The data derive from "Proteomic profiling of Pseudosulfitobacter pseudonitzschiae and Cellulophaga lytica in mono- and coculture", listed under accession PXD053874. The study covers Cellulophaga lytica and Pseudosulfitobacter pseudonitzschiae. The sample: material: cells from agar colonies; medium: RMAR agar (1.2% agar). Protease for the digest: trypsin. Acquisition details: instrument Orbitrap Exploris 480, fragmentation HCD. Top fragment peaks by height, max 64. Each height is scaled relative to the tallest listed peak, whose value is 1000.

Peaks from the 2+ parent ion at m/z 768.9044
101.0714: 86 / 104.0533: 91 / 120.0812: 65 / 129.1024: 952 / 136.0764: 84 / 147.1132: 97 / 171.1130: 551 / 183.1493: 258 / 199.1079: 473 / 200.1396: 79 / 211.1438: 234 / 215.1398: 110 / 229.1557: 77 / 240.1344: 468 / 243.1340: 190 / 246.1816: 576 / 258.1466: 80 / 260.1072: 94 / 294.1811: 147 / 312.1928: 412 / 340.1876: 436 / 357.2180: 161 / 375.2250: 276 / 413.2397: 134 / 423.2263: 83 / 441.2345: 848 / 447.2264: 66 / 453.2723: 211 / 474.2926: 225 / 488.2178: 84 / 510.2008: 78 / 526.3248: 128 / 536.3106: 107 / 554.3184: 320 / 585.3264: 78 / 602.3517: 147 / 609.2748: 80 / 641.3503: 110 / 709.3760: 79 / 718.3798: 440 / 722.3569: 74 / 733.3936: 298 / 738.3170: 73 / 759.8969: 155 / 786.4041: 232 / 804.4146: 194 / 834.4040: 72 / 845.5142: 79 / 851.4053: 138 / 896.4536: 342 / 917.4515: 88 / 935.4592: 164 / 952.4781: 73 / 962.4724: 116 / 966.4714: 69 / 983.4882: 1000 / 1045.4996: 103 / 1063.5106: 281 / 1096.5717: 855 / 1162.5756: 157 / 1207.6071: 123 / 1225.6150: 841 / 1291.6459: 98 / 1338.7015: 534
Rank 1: TPLELSYMQVEKV
P(correct): 0.99
Next best: none found
Elemental formula: C69H113N15O22S | Precursor mass error: +2.4 ppm | Backbone bonds with an ion: 11 of 12 | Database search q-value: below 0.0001 | Protein: Transcription termination/antitermination protein NusG (nusG, F0RA35) | Protein positions: 171-183 | Residues the ladder does not order: K12-V13
Peak identities: imm. Q at 101.0714 | imm. M at 104.0533 | imm. Y at 136.0764 | a2 at 171.1130 | int PL-28 at 183.1493 | b2 at 199.1079 | int PL at 211.1438 | int LE-28 at 215.1398 | y2-17 at 229.1557 | int EK-18 at 240.1344 | int LE at 243.1340 | y2 at 246.1816 | int EK at 258.1466 | int MQ at 260.1072 | b3-18 at 294.1811 | b3 at 312.1928 | int PLE at 340.1876 | y3-18 at 357.2180 | y3 at 375.2250 | a4 at 413.2397 | b4-18 at 423.2263 | b4 at 441.2345 | int PLEL at 453.2723 | y4 at 474.2926 | int MQVE at 488.2178 | int SYMQ at 510.2008 | a5 at 526.3248 | b5-18 at 536.3106 | b5 at 554.3184 | y5-17 at 585.3264 | y5 at 602.3517 | b6 at 641.3503 | y12-18(2+) at 709.3760 | y12(2+) at 718.3798 | y6 at 733.3936 | parent-18(2+) at 759.8969 | b7-18 at 786.4041 | b7 at 804.4146 | y7 at 896.4536 | b8-18 at 917.4515 | b8 at 935.4592 | y8 at 983.4882 | b9-18 at 1045.4996 | b9 at 1063.5106 | y9 at 1096.5717 | b10 at 1162.5756 | y10-18 at 1207.6071 | y10 at 1225.6150 | y11 at 1338.7015